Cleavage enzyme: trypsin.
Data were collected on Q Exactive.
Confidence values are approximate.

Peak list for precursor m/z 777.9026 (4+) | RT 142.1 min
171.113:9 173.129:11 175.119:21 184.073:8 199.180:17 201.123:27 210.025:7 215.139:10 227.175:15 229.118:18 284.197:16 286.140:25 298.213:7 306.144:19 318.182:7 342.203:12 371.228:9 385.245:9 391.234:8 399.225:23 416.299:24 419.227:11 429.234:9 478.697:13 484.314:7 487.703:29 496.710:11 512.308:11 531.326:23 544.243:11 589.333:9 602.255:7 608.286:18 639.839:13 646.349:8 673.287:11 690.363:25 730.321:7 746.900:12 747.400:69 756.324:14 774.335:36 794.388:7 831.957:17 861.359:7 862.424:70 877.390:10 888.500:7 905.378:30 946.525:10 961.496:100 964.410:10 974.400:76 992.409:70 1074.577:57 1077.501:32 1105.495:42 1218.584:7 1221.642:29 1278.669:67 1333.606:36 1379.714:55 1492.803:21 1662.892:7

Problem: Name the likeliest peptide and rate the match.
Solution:
* NSERDATMSILDIGLLTGFIVDTDDLKR (99%)

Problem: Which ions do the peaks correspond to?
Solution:
171.113	int(IG)
173.129	int(SI-CO)
175.119	y1
184.073	b2-H2O
199.180	int(IL-CO)
201.123	int(SI)
215.139	int(LT)
227.175	int(IL)
229.118	int(LD)
284.197	int(IGL)
286.140	int(DIG)
306.144	int(TGF)
318.182	int(GFI)
342.203	int(ILD)
385.245	int(GLLT)
399.225	int(LDIG)
416.299	y3
419.227	int(LTGF)
429.234	int(SILD)
487.703	b9-H2O(2+)
496.710	b9(2+)
531.326	y4
544.243	b10-H2O(2+)
602.255	b5
639.839	y11(2+)
646.349	y5
673.287	b6
690.363	y12(2+)
746.900	y13(2+)
747.400	y6
756.324	b7-H2O
774.335	b7
831.957	y15(2+)
862.424	y7
877.390	a8
888.500	y16(2+)
905.378	b8
961.496	y8
964.410	a9
974.400	b9-H2O
992.409	b9
1074.577	y9
1077.501	a10
1105.495	b10
1218.584	b11
1221.642	y10
1278.669	y11
1333.606	b12
1379.714	y12
1492.803	y13
1662.892	y15

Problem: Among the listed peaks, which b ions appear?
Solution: b5, b6, b7, b8, b9, b10, b11 and b12.